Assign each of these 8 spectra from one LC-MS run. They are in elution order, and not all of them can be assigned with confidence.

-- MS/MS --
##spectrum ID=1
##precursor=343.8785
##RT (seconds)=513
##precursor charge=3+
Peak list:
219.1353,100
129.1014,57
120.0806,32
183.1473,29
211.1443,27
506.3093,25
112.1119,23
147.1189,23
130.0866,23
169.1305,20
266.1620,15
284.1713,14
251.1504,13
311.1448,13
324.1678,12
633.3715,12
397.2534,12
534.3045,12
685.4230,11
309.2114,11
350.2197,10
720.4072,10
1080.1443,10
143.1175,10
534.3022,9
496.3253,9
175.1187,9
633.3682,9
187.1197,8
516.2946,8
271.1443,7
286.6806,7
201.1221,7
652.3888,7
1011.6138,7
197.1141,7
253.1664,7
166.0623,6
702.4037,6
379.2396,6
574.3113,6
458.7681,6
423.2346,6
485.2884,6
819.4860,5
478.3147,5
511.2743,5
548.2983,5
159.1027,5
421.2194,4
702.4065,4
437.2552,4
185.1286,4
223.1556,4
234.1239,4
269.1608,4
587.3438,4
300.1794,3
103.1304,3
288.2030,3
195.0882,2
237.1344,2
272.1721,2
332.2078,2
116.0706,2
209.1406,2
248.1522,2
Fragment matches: y2 +HK 284.1713 | y3 +I 397.2534 | y4 +V 496.3253 | y6 +SH 720.4072 | y7 +V 819.4860 | b2 +[Delta:H(2)C(2)]-LA 211.1443 | b5 +VSH 534.3045 | b6 +V 633.3715 | y1-H2O 129.1014 | y1-NH3 130.0866 | y2-H2O 266.1620 | y4-H2O 478.3147 | y6-H2O 702.4037 | y8-NH3(2+) 437.2552 | b4-H2O 379.2396 | b5-H2O 516.2946 | a1 112.1119 | a2 183.1473 | a5 506.3093 | int(VSH) 324.1678 | int(HVI) 350.2197 | int(VSHV) 423.2346
Peptide call: [Delta:H(2)C(2)]-LAVSHVIHK
Estimated confidence: 0.85
Not ruled out: other (0.15)
Bond coverage: 5 of 8
Observed mass: 1028.614 Da

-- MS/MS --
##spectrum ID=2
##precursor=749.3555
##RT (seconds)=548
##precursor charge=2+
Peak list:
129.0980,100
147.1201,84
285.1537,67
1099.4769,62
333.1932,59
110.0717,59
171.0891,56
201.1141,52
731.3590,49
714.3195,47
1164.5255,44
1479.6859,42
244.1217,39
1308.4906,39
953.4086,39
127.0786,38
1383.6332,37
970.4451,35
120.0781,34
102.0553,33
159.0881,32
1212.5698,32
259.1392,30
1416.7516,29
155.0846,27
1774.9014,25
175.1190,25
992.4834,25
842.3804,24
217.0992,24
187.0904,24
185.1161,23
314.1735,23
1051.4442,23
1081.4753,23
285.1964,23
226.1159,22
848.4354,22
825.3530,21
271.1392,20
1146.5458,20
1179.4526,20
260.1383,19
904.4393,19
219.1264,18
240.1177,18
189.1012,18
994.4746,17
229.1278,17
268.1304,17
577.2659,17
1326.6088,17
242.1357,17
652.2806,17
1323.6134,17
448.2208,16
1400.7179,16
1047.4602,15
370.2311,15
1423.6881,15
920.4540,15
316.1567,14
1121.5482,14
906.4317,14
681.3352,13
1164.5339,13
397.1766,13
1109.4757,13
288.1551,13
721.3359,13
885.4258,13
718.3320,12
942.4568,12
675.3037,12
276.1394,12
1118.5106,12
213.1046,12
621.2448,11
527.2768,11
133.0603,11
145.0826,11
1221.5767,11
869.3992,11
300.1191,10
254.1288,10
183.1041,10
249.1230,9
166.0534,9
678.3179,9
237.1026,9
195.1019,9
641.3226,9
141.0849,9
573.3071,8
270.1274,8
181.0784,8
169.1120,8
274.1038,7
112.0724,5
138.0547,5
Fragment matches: y2 +WK 333.1932 | y3 +D 448.2208 | y4 +E 577.2659 | y5 +H 714.3195 | y6 +Q 842.3804 | y7 +Q 970.4451 | y8 +E 1099.4769 | y9 +L 1212.5698 | y10 +N 1326.6088 | y11 +G 1383.6332 | b3 +IGN 285.1537 | b5 +LE 527.2768 | b8 +QQH 920.4540 | b10 +ED 1164.5255 | y6-NH3 825.3530 | y7-NH3 953.4086 | y8-H2O 1081.4753 | b3-NH3 268.1304 | E immonium 102.0553 | H immonium 110.0717
Peptide call: IGNLEQQHEDWK picked at isotope +1
Estimated confidence: 0.90
Not ruled out: none found
Bond coverage: 10 of 11
Observed mass: 1496.696 Da (M+1 peak)

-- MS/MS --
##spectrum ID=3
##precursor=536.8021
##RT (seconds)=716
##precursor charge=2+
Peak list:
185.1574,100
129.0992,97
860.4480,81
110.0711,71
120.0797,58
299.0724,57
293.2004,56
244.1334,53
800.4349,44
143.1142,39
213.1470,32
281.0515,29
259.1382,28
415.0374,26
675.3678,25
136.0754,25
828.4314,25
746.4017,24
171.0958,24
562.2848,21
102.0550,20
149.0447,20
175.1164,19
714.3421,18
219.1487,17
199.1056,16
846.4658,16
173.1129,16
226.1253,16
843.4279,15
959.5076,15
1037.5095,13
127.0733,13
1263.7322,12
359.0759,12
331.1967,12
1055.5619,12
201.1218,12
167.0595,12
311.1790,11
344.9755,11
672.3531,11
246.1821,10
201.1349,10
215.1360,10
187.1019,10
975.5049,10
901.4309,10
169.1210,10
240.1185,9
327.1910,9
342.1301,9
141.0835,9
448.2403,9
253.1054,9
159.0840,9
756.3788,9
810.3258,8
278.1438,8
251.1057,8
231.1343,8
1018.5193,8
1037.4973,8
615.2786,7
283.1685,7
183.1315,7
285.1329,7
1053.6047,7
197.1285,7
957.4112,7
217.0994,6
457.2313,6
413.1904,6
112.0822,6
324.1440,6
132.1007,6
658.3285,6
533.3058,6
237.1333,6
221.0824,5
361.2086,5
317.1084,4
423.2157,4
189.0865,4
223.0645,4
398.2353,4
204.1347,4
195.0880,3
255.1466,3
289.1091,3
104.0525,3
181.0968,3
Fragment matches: y2 +VK 246.1821 | y3 +D 361.2086 | y4 +S 448.2403 | y5 +N 562.2848 | y6 +L 675.3678 | y7 +A 746.4017 | y8 +N 860.4480 | y9 +V 959.5076 | b4 398.2353 | y8-NH3 843.4279
Peptide call: LVNALNSDVK
Estimated confidence: 0.90
Not ruled out: none found
Bond coverage: 8 of 9
Observed mass: 1071.590 Da

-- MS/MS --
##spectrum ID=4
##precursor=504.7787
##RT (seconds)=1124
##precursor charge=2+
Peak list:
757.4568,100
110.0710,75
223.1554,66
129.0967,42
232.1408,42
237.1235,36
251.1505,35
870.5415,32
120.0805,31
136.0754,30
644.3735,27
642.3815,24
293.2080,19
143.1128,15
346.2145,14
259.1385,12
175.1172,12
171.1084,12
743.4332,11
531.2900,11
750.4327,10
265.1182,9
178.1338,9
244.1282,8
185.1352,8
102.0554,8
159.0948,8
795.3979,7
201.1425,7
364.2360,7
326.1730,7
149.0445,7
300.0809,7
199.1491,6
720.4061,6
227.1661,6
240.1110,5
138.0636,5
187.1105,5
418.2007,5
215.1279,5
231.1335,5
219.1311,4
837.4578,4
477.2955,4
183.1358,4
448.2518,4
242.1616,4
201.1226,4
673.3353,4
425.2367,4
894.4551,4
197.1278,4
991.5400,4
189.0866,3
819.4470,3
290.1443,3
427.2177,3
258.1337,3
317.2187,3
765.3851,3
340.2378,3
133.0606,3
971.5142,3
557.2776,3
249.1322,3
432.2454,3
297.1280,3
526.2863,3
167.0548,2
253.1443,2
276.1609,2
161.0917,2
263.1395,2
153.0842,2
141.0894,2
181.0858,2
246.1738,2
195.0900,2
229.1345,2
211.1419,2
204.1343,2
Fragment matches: none made
Peptide call: none found
Observed mass: 1007.543 Da

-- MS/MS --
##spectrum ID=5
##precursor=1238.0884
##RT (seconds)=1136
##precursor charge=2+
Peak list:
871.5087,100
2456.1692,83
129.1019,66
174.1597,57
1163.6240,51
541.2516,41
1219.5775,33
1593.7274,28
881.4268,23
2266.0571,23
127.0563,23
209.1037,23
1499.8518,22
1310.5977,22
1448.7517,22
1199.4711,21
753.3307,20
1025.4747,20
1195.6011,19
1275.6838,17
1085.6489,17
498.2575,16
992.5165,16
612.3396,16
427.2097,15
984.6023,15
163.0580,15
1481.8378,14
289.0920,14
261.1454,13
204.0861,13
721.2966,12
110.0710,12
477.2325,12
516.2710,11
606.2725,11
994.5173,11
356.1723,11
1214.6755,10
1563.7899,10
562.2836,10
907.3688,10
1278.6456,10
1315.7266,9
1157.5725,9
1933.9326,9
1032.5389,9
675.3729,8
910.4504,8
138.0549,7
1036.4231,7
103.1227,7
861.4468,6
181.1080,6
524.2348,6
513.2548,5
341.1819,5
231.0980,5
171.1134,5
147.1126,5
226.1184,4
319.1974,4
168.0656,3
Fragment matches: y1 +K 147.1126 | y4 +SEN 477.2325 | y5 +E 606.2725 | y6 +D 721.2966 | y8 +AD 907.3688 | y10 +YE 1199.4711 | y14 1593.7274 | y20 2266.0571 | b2 +HA 209.1037 | b3 +F 356.1723 | b4 +A 427.2097 | b5 +N 541.2516 | b7 +PD 753.3307 | b8 +K 881.4268 | b12 1275.6838 | y1-H2O 129.1019 | a2 181.1080 | a5 513.2548 | int(PDK) 341.1819 | H immonium 110.0710
Peptide call: HAFANPDKPALIYEADDESENK picked at isotope +1
Estimated confidence: 0.90
Not ruled out: none found
Bond coverage: 12 of 21
Observed mass: 2474.162 Da (M+1 peak)

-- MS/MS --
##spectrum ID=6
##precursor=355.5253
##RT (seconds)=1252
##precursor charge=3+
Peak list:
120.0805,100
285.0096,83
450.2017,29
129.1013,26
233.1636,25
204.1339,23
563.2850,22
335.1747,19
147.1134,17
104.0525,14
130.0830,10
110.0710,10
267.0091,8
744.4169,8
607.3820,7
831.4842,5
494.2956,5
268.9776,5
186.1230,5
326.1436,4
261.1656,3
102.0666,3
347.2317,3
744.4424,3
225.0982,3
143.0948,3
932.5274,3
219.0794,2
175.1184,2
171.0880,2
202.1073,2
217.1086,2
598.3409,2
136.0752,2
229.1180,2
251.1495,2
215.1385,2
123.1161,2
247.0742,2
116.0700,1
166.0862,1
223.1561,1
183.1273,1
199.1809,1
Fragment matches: y1 +K 147.1134 | y3 +SL 347.2317 | y4 +F 494.2956 | y5 +L 607.3820 | y6 +H 744.4424 | y7 +S 831.4842 | y8 +T 932.5274 | y1-H2O 129.1013 | M immonium 104.0525 | H immonium 110.0710 | F immonium 120.0805
Peptide call: MTSHLFSLK picked at isotope +1
Estimated confidence: 0.98
Not ruled out: none found
Bond coverage: 7 of 8
Observed mass: 1063.554 Da (M+1 peak)

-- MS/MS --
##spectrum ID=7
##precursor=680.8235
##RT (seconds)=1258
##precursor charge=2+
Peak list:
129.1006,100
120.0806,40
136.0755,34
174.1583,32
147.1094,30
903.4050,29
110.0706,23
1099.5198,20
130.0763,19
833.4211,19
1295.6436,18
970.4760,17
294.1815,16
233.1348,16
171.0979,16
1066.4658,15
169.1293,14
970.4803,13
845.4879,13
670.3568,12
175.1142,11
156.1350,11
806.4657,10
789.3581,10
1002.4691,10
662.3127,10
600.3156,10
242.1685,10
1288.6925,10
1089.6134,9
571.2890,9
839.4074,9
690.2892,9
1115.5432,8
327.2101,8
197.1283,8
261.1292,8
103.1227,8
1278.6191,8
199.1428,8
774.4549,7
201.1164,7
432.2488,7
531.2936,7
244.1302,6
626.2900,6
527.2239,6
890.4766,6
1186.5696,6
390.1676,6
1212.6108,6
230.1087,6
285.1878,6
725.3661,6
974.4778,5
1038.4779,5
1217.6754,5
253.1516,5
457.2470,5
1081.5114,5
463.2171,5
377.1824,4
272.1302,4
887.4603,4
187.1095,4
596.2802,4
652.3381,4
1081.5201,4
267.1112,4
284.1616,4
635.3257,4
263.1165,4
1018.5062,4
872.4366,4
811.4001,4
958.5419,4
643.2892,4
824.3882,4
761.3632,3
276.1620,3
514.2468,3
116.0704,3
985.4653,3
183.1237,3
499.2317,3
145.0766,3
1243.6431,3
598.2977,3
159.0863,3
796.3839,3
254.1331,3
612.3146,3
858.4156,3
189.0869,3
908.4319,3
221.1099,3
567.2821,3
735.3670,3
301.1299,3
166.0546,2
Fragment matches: y2 +FK 294.1815 | y3 +Y 457.2470 | y4 +N 571.2890 | y5 +V 670.3568 | y6 +Y 833.4211 | y7 +H 970.4760 | y8 +E 1099.5198 | y9 +L 1212.6108 | b2 +M[Oxidation]L 261.1292 | b3 +E 390.1676 | b4 +H 527.2239 | b5 +Y 690.2892 | b6 +V 789.3581 | b7 +N 903.4050 | b8 +Y 1066.4658 | y8-H2O 1081.5114 | y9-NH3(2+) 598.2977 | b2-CH4SO 197.1283 | b5-CH4SO 626.2900 | b6-CH4SO 725.3661 | b7-CH4SO 839.4074 | b8-CH4SO 1002.4691 | a2 233.1348 | a4 499.2317 | a6 761.3632 | a8 1038.4779 | int(YVN) 377.1824 | H immonium 110.0706 | F immonium 120.0806 | Y immonium 136.0755
Peptide call: M[Oxidation]LEHYVNYFK picked at isotope +1
Estimated confidence: 0.99
Not ruled out: none found
Bond coverage: 8 of 9
Observed mass: 1359.632 Da (M+1 peak)

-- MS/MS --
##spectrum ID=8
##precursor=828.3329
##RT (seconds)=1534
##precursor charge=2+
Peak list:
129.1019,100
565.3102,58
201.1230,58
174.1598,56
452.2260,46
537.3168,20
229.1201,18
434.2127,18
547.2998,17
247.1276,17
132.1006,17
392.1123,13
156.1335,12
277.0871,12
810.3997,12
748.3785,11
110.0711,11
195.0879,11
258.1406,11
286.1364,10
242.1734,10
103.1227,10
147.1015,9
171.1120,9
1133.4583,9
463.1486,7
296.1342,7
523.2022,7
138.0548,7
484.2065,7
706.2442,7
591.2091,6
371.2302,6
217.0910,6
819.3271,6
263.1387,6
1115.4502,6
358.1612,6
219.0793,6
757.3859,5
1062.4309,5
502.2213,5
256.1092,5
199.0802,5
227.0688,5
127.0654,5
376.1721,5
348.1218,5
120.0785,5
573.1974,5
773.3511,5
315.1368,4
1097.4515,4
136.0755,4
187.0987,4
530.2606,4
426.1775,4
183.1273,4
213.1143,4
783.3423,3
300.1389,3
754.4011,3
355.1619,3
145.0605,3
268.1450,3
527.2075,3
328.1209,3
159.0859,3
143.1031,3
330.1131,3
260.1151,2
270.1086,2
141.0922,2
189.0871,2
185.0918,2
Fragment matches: y1 +I 132.1006 | y2 +D 247.1276 | y3 +E 376.1721 | y4 +M[Oxidation] 523.2022 | b2 +DI 229.1201 | b3 +G 286.1364 | b5 +SE 502.2213 | b8 +STE 819.3271 | b10 +DQ 1062.4309 | b11 +A 1133.4583 | y3-H2O 358.1612 | b4-H2O 355.1619 | b5-H2O 484.2065 | b11-H2O 1115.4502 | a2 201.1230 | a3 258.1406 | int(AM[Oxidation]E-H2O) 330.1131 | int(AM[Oxidation]E) 348.1218 | int(M[Oxidation]ED) 392.1123 | int(AM[Oxidation]ED) 463.1486
Peptide call: DIGSESTEDQAM[Oxidation]EDI
Estimated confidence: 0.99
Not ruled out: none found
Bond coverage: 9 of 14
Observed mass: 1654.651 Da

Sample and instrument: Proteins were subjected to digestion with trypsin.